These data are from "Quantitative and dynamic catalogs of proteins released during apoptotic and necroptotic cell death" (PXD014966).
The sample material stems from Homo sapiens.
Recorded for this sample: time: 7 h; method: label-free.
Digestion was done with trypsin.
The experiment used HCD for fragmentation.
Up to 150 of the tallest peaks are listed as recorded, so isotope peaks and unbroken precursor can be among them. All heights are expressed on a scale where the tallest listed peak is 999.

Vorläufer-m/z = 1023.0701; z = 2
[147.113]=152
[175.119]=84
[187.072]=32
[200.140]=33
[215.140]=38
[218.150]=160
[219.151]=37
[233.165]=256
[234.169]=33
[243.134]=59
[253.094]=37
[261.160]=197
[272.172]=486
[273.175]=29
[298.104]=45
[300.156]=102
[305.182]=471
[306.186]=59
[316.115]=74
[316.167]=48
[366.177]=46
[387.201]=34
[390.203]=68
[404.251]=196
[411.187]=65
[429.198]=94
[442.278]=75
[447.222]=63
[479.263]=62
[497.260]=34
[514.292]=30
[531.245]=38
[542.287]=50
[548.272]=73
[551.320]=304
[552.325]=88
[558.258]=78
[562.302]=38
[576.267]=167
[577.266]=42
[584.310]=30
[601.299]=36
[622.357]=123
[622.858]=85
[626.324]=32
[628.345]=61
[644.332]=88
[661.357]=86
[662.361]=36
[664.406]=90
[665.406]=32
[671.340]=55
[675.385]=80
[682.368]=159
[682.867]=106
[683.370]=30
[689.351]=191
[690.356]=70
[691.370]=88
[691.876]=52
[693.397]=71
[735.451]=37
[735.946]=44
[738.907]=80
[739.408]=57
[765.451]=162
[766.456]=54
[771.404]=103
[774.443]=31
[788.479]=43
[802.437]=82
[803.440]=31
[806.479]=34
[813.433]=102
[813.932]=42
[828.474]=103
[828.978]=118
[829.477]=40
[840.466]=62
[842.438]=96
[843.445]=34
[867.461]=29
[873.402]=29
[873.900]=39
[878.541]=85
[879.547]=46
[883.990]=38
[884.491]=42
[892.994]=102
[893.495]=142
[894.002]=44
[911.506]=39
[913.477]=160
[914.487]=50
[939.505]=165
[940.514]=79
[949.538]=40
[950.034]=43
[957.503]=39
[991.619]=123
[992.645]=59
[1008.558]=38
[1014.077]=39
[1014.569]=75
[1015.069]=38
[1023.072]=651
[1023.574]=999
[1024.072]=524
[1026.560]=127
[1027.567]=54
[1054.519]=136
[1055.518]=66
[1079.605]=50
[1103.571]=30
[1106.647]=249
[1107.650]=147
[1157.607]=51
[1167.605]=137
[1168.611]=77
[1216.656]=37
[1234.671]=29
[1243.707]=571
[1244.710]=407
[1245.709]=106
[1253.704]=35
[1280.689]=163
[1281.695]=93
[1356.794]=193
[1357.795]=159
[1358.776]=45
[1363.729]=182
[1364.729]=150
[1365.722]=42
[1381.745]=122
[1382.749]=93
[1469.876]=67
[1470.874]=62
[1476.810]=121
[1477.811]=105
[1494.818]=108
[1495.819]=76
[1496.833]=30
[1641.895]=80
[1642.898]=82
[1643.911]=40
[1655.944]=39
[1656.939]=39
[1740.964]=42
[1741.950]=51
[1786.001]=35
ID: FLEGELIHDLLTIFVSAK (prob. 0.99)
Molecular formula: C97H153N21O27
Calculated mass: 2044.1245 Da
Precursor mass error: +0.6 ppm
Intensity explained: 78%
Backbone bonds with an ion: 17 of 17
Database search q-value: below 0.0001
Protein match: Eukaryotic translation initiation factor 3 subunit M (EIF3M, Q7L2H7)
Protein positions: 231-248
Residues the ladder does not order: none
Identified fragments: 147.113 = y1, 187.072 = internal EG, 200.140 = y2-H2O, 215.140 = internal LT, 218.150 = y2, 219.151 = y2 iso1, 233.165 = a2, 234.169 = a2 iso1, 243.134 = internal LE, 253.094 = internal HD, 261.160 = b2, 298.104 = internal EGE-H2O, 300.156 = internal LEG, 305.182 = y3, 306.186 = y3 iso1, 316.115 = internal EGE, 366.177 = internal IHD, 390.203 = b3, 404.251 = y4, 429.198 = internal LEGE, 447.222 = b4, 479.263 = internal LIHD, 548.272 = a5, 551.320 = y5, 552.325 = y5 iso1, 558.258 = b5-H2O, 576.267 = b5, 577.266 = b5 iso1, 584.310 = b10²⁺, 622.357 = y11²⁺, 622.858 = y11²⁺ iso1, 661.357 = a6, 662.361 = a6 iso1, 664.406 = y6, 665.406 = y6 iso1, 671.340 = b6-H2O, 682.368 = b12-H2O²⁺, 682.867 = b12-H2O²⁺ iso1, 683.370 = b12-H2O²⁺ iso2, 689.351 = b6, 690.356 = b6 iso1, 691.370 = b12²⁺, 691.876 = b12²⁺ iso1, 738.907 = b13-H2O²⁺, 739.408 = b13-H2O²⁺ iso1, 765.451 = y7, 766.456 = y7 iso1, 774.443 = a7, 802.437 = b7, 803.440 = b7 iso1, 828.474 = y15²⁺, 828.978 = y15²⁺ iso1, 829.477 = y15²⁺ iso2, 878.541 = y8, 879.547 = y8 iso1, 883.990 = y16-H2O²⁺, 884.491 = y16-H2O²⁺ iso1, 892.994 = y16²⁺, 893.495 = y16²⁺ iso1, 894.002 = y16²⁺ iso2, 949.538 = y17²⁺, 950.034 = y17²⁺ iso1, 991.619 = y9, 1023.072 = parent²⁺, 1023.574 = parent²⁺ iso1, 1024.072 = parent²⁺ iso2, 1054.519 = b9, 1055.518 = b9 iso1, 1106.647 = y10, 1107.650 = y10 iso1, 1167.605 = b10, 1168.611 = b10 iso1, 1243.707 = y11, 1244.710 = y11 iso1, 1245.709 = y11 iso2, 1280.689 = b11, 1281.695 = b11 iso1, 1356.794 = y12, 1357.795 = y12 iso1, 1363.729 = b12-H2O, 1364.729 = b12-H2O iso1, 1365.722 = b12-H2O iso2, 1381.745 = b12, 1382.749 = b12 iso1, 1469.876 = y13, 1470.874 = y13 iso1, 1476.810 = b13-H2O, 1477.811 = b13-H2O iso1, 1494.818 = b13, 1495.819 = b13 iso1, 1496.833 = b13 iso2, 1641.895 = b14, 1642.898 = b14 iso1, 1643.911 = b14 iso2, 1655.944 = y15, 1656.939 = y15 iso1, 1740.964 = b15